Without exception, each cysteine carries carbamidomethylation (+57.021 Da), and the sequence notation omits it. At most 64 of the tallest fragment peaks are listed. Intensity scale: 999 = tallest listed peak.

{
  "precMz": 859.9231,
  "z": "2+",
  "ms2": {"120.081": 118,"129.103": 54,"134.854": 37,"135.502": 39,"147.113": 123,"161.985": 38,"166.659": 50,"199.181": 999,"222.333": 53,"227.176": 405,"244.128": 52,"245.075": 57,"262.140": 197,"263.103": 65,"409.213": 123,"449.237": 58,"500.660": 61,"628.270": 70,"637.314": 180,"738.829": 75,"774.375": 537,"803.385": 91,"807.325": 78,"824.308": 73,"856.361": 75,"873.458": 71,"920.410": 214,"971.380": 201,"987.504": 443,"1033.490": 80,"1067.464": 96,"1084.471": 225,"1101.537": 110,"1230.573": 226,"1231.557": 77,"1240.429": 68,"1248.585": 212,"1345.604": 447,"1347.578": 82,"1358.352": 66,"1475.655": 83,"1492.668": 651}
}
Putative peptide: IIFDENNVHDIFDK (moderate, 65%); else LIFDENNVHDIFDK (very low, 35%)
Leucine and isoleucine cannot be told apart here.
Observed mass: 1717.832 Da
Fragment annotation under the best match: Imm-F 120.081; y1-H2O 129.103; y1 147.113; a2 199.181; b2 227.176; y2-H2O 244.128; int(DE) 245.075; y2 262.140; int(FD) 263.103; y3 409.213; y5 637.314; y6 774.375; y13^2+ 803.385; y7 873.458; y8 987.504; y9 1101.537; y10 1230.573; y11 1345.604; y12-NH3 1475.655; y12 1492.668

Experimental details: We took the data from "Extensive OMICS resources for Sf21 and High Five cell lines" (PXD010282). Species in the dataset: Spodoptera frugiperda and Trichoplusia ni. Conditions of this sample: strain: High Five; material: cells; extract: tryptic peptides, high pH reversed-phase prefractionated; method: MaxQuant Andromeda peak list, HCD FTMS. Proteins were subjected to digestion with trypsin. These are deconvoluted peaks, so an ion of higher charge, the precursor included, can appear at its 1+ m/z.